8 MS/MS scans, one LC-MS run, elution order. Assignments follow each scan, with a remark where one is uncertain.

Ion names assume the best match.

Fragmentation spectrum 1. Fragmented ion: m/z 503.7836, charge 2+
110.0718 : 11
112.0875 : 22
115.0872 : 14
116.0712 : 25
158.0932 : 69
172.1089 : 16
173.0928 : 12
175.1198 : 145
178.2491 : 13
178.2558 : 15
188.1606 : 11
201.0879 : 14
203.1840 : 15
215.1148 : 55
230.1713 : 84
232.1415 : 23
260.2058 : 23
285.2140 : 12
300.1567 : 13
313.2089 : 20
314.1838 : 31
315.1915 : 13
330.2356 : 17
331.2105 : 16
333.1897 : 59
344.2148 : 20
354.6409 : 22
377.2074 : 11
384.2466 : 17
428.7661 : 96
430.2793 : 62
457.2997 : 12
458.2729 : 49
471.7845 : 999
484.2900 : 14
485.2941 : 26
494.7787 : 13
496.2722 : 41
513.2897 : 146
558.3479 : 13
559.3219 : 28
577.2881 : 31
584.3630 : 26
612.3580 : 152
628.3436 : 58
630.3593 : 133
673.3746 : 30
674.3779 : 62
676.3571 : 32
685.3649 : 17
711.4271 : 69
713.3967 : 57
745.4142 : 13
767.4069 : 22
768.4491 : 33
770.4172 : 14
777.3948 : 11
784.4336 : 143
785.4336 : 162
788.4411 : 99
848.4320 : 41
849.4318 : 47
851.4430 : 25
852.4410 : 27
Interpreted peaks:
m/z 175.1198: y1 +R
m/z 232.1415: y2 +G
m/z 331.2105: y3 +V
m/z 430.2793: y4 +V
m/z 559.3219: y5 +E
m/z 630.3593: y6 +A
m/z 377.2074: b1 +[TMT6plex]-M[Oxidation]
m/z 577.2881: b3 +AE
m/z 676.3571: b4 +V
m/z 158.0932: y1-NH3
m/z 215.1148: y2-NH3
m/z 314.1838: y3-NH3
m/z 384.2466: b2-CH4SO
m/z 513.2897: b3-CH4SO
m/z 612.3580: b4-CH4SO
m/z 711.4271: b5-CH4SO
m/z 768.4491: b6-CH4SO
m/z 471.7845: precursor-CH4SO 2+
m/z 494.7787: precursor-H2O 2+
m/z 300.1567: internal-AEV
m/z 112.0875: imm R-NH3
m/z 230.1713: intact tag
Candidate: [TMT6plex]-M[Oxidation]AEVVGR
Estimated probability: 99%
Other contenders: -

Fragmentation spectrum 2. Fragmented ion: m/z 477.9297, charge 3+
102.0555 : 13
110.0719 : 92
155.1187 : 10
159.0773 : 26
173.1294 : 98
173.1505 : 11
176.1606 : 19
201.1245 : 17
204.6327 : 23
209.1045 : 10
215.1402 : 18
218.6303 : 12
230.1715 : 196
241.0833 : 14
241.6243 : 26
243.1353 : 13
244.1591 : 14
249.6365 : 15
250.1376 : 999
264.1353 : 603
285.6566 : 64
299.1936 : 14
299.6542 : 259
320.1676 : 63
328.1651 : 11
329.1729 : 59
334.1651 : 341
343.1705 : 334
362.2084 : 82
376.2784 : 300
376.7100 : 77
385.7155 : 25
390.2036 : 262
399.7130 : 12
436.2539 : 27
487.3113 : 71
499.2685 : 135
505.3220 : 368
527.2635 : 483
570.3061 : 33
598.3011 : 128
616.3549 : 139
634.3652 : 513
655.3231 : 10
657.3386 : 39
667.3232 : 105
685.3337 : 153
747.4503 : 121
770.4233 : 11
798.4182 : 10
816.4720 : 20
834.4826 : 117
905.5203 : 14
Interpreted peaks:
m/z 376.2784: y1 +K[TMT6plex]
m/z 505.3220: y2 +E
m/z 634.3652: y3 +E
m/z 747.4503: y4 +I
m/z 834.4826: y5 +S
m/z 905.5203: y6 +A
m/z 390.2036: b1 +[TMT6plex]-C[Carbamidomethyl]
m/z 527.2635: b2 +H
m/z 264.1353: b2 2+
m/z 598.3011: b3 +A
m/z 299.6542: b3 2+
m/z 685.3337: b4 +S
m/z 343.1705: b4 2+
m/z 798.4182: b5 +I
m/z 399.7130: b5 2+
m/z 487.3113: y2-H2O
m/z 244.1591: y2-H2O 2+
m/z 616.3549: y3-H2O
m/z 816.4720: y5-H2O
m/z 667.3232: b4-H2O
m/z 334.1651: b4-H2O 2+
m/z 362.2084: a1
m/z 499.2685: a2
m/z 570.3061: a3
m/z 657.3386: a4
m/z 770.4233: a5
m/z 159.0773: internal-AS
m/z 173.1294: internal-SI-CO
m/z 201.1245: internal-SI
m/z 209.1045: internal-HA
m/z 215.1402: internal-IE-CO
m/z 243.1353: internal-IE
m/z 102.0555: imm E
m/z 110.0719: imm H
m/z 230.1715: intact tag
Candidate: [TMT6plex]-C[Carbamidomethyl]HASIEEK[TMT6plex]
Estimated probability: 99%
Other contenders: -

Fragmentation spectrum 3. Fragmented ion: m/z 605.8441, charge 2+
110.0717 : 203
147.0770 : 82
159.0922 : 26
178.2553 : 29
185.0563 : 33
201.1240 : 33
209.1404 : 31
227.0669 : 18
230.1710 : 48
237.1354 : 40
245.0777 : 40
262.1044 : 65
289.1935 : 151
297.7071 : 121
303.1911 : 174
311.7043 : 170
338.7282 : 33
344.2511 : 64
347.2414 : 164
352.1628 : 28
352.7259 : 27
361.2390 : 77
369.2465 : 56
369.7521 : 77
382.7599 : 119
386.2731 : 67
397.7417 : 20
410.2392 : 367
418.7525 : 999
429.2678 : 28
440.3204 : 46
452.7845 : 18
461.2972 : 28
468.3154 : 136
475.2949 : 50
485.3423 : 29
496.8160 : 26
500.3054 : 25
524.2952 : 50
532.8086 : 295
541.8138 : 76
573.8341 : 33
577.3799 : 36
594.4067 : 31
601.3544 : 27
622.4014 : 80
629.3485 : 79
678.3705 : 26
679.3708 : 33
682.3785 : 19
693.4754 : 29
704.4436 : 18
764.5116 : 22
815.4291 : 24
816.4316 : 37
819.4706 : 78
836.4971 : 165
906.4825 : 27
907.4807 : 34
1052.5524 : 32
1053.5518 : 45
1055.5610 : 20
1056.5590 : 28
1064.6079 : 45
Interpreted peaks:
m/z 147.0770: y1 +Q
m/z 262.1044: y2 +D
m/z 386.2731: b1 +[TMT6plex]-R
m/z 485.3423: b2 +V
m/z 622.4014: b3 +H
m/z 361.2390: b4 2+ +V
m/z 836.4971: b5 +D
m/z 418.7525: b5 2+
m/z 475.2949: b6 2+ +I
m/z 1064.6079: b7 +D
m/z 532.8086: b7 2+
m/z 245.0777: y2-NH3
m/z 468.3154: b2-NH3
m/z 704.4436: b4-NH3
m/z 352.7259: b4-NH3 2+
m/z 819.4706: b5-NH3
m/z 410.2392: b5-NH3 2+
m/z 524.2952: b7-NH3 2+
m/z 594.4067: a3
m/z 209.1404: internal-VH-CO
m/z 237.1354: internal-VH
m/z 352.1628: internal-HVD
m/z 110.0717: imm H
m/z 230.1710: intact tag
Candidate: [TMT6plex]-RVHVDIDQ
Estimated probability: 99%
Other contenders: -

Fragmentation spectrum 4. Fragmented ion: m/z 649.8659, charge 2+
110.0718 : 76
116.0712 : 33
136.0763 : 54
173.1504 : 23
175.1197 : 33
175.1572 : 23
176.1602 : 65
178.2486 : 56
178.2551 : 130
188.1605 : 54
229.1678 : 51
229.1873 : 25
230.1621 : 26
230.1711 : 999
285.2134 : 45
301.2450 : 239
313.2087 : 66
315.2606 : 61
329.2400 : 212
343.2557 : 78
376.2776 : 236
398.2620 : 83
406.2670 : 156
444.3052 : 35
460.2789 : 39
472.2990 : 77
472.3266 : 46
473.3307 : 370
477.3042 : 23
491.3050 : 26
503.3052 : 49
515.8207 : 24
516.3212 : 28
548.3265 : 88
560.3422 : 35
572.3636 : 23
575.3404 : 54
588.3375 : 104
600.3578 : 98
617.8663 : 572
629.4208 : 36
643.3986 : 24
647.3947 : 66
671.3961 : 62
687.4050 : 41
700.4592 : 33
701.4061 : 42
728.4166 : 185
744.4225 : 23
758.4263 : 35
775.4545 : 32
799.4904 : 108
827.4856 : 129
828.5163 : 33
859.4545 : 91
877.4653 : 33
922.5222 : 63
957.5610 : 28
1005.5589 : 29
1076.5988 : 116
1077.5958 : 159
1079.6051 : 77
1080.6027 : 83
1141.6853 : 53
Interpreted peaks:
m/z 376.2776: y1 +K[TMT6plex]
m/z 491.3050: y2 +D
m/z 548.3265: y3 +G
m/z 647.3947: y4 +V
m/z 775.4545: y5 +Q
m/z 922.5222: y6 +F
m/z 758.4263: y5-NH3
m/z 460.2789: b2-CH4SO
m/z 588.3375: b3-CH4SO
m/z 687.4050: b4-CH4SO
m/z 744.4225: b5-CH4SO
m/z 859.4545: b6-CH4SO
m/z 617.8663: precursor-CH4SO 2+
m/z 230.1711: intact tag
Candidate: [TMT6plex]-M[Oxidation]FQVGDK[TMT6plex]
Estimated probability: 90%
Other contenders: -

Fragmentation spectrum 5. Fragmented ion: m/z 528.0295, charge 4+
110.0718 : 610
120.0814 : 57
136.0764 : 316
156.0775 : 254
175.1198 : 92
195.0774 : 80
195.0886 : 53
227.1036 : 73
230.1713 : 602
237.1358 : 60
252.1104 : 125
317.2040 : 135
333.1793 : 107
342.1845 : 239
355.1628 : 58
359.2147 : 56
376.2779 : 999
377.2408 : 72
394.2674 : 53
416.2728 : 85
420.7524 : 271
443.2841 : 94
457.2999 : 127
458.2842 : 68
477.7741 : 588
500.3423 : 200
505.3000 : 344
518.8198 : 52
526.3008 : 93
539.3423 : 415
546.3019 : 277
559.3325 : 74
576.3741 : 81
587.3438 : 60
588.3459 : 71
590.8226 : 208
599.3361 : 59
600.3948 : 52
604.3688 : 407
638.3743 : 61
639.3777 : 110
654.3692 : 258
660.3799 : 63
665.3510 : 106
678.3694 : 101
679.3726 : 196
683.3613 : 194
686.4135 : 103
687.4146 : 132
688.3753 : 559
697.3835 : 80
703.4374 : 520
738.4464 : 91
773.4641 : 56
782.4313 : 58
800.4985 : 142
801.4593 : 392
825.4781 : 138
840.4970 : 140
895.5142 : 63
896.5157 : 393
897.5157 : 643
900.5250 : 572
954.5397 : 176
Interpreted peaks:
m/z 376.2779: y1 +K[TMT6plex]
m/z 539.3423: y2 +Y
m/z 654.3692: y3 +D
m/z 377.2408: b1 +[TMT6plex]-F
m/z 505.3000: b2 +Q
m/z 604.3688: b3 +V
m/z 703.4374: b4 +V
m/z 840.4970: b5 +H
m/z 420.7524: b5 2+
m/z 954.5397: b6 +N
m/z 477.7741: b6 2+
m/z 526.3008: b7 2+ +P
m/z 590.8226: b8 2+ +E
m/z 587.3438: b3-NH3
m/z 686.4135: b4-NH3
m/z 576.3741: a3
m/z 227.1036: internal-PE
m/z 237.1358: internal-VH
m/z 252.1104: internal-HN
m/z 355.1628: internal-PEQ
m/z 110.0718: imm H
m/z 120.0814: imm F
m/z 136.0764: imm Y
m/z 230.1713: intact tag
Candidate: [TMT6plex]-FQVVHNPEQM[Oxidation]DYK[TMT6plex]
Estimated probability: 99%
Other contenders: -

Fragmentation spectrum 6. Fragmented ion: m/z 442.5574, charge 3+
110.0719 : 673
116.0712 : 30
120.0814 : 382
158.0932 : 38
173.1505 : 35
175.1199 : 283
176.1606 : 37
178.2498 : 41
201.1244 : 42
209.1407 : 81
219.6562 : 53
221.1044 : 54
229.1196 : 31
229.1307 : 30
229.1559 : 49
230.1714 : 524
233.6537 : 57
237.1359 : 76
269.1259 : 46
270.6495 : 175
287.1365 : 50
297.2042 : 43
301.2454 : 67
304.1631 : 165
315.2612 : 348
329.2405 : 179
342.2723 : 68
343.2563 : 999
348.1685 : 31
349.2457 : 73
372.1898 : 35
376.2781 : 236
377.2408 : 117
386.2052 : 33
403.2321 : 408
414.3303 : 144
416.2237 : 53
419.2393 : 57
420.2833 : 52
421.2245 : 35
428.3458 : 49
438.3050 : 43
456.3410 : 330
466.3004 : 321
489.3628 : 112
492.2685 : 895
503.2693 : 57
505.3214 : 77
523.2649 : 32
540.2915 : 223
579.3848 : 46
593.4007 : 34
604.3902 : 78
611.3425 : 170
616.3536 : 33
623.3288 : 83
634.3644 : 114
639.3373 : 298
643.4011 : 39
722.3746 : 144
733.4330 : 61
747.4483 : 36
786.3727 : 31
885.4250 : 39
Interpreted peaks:
m/z 175.1199: y1 +R
m/z 304.1631: y2 +E
m/z 403.2321: y3 +V
m/z 540.2915: y4 +H
m/z 270.6495: y4 2+
m/z 377.2408: b1 +[TMT6plex]-F
m/z 492.2685: b2 +D
m/z 639.3373: b3 +F
m/z 786.3727: b4 +M[Oxidation]
m/z 158.0932: y1-NH3
m/z 287.1365: y2-NH3
m/z 386.2052: y3-NH3
m/z 523.2649: y4-NH3
m/z 623.3288: y5-CH4SO
m/z 885.4250: y7-CH4SO
m/z 722.3746: b4-CH4SO
m/z 349.2457: a1
m/z 611.3425: a3
m/z 421.2245: precursor-CH4SO 3+
m/z 201.1244: internal-VE-CO
m/z 209.1407: internal-HV-CO
m/z 229.1196: internal-VE
m/z 237.1359: internal-HV
m/z 110.0719: imm H
m/z 120.0814: imm F
m/z 230.1714: intact tag
Candidate: [TMT6plex]-FDFM[Oxidation]HVER
Estimated probability: 99%
Other contenders: -

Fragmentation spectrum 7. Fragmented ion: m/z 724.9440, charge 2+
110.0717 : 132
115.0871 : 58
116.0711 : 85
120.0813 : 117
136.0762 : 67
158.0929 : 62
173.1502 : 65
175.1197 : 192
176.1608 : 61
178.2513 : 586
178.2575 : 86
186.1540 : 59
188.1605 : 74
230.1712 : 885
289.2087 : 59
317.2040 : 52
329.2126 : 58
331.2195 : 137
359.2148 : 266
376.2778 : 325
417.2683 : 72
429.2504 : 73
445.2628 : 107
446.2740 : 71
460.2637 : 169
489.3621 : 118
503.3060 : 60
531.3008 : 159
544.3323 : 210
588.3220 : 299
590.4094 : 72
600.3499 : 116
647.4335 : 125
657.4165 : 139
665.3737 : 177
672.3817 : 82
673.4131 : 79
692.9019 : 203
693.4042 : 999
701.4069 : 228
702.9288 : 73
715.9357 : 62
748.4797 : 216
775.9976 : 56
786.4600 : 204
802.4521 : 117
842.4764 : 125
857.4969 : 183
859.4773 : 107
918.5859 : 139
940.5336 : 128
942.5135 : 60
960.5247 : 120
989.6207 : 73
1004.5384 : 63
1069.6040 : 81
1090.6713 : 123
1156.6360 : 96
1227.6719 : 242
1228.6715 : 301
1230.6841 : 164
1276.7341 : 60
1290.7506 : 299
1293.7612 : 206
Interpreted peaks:
m/z 376.2778: y1 +K[TMT6plex]
m/z 489.3621: y2 +I
m/z 590.4094: y3 +T
m/z 647.4335: y4 +G
m/z 748.4797: y5 +T
m/z 918.5859: y7 +GI
m/z 989.6207: y8 +A
m/z 1090.6713: y9 +T
m/z 359.2148: b1 +[TMT6plex]-E
m/z 460.2637: b2 +T
m/z 531.3008: b3 +A
m/z 588.3220: b4 +G
m/z 701.4069: b5 +I
m/z 802.4521: b6 +T
m/z 859.4773: b7 +G
m/z 960.5247: b8 +T
m/z 942.5135: b8-H2O
m/z 331.2195: a1
m/z 503.3060: a3
m/z 673.4131: a5
m/z 715.9357: precursor-H2O 2+
m/z 230.1712: intact tag
Candidate: [TMT6plex]-ETAGITGTIK[TMT6plex]
Estimated probability: 60%
Other contenders: [TMT6plex]-ETAGLTGTIK[TMT6plex] (prob. 40%)

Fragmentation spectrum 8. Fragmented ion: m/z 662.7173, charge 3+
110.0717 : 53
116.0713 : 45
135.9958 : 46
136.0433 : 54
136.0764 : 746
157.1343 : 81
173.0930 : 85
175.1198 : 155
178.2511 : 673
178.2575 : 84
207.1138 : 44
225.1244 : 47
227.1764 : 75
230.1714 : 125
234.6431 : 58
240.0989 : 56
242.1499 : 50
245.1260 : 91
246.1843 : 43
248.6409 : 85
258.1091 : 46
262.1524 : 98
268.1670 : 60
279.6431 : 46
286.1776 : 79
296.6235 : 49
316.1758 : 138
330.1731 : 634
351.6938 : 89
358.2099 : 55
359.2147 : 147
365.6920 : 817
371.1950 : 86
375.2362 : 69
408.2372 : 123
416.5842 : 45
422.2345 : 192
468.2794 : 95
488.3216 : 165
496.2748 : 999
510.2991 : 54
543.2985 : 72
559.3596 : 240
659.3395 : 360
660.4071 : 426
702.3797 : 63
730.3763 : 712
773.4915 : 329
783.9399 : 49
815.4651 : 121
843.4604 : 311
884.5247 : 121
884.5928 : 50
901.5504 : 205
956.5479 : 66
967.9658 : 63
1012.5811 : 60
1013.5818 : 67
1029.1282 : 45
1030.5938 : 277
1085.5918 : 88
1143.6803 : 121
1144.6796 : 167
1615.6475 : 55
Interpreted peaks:
m/z 175.1198: y1 +R
m/z 262.1524: y2 +S
m/z 375.2362: y3 +L
m/z 488.3216: y4 +L
m/z 559.3596: y5 +A
m/z 660.4071: y6 +T
m/z 773.4915: y7 +L
m/z 901.5504: y8 +Q
m/z 1030.5938: y9 +E
m/z 1143.6803: y10 +L
m/z 359.2147: b1 +[TMT6plex]-E
m/z 496.2748: b2 +H
m/z 248.6409: b2 2+
m/z 659.3395: b3 +Y
m/z 330.1731: b3 2+
m/z 730.3763: b4 +A
m/z 365.6920: b4 2+
m/z 843.4604: b5 +I
m/z 422.2345: b5 2+
m/z 956.5479: b6 +L
m/z 1085.5918: b7 +E
m/z 543.2985: b7 2+
m/z 245.1260: y2-NH3
m/z 358.2099: y3-NH3
m/z 884.5247: y8-NH3
m/z 1012.5811: y9-H2O
m/z 468.2794: a2
m/z 702.3797: a4
m/z 815.4651: a5
m/z 173.0930: internal-TA
m/z 227.1764: internal-IL
m/z 240.0989: internal-EQ-H2O
m/z 242.1499: internal-QL
m/z 258.1091: internal-EQ
m/z 268.1670: internal-LTA-H2O
m/z 286.1776: internal-LTA
m/z 371.1950: internal-LEQ
m/z 110.0717: imm H
m/z 136.0764: imm Y
m/z 230.1714: intact tag
m/z 1013.5818: y9-H2O M+1
m/z 1144.6796: y10 M+1
Candidate: [TMT6plex]-EHYAILEQLTALLSR
Estimated probability: 99%
Other contenders: -

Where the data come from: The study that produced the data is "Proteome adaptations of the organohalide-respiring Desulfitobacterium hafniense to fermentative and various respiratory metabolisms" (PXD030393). Sample from Desulfitobacterium hafniense DCB-2. Sample conditions: strain: DCB-2; material: cells; extract: OFF-Gel peptide fraction; fraction: 05. enzyme=trypsin. Data were collected with HCD fragmentation on Orbitrap Fusion Lumos.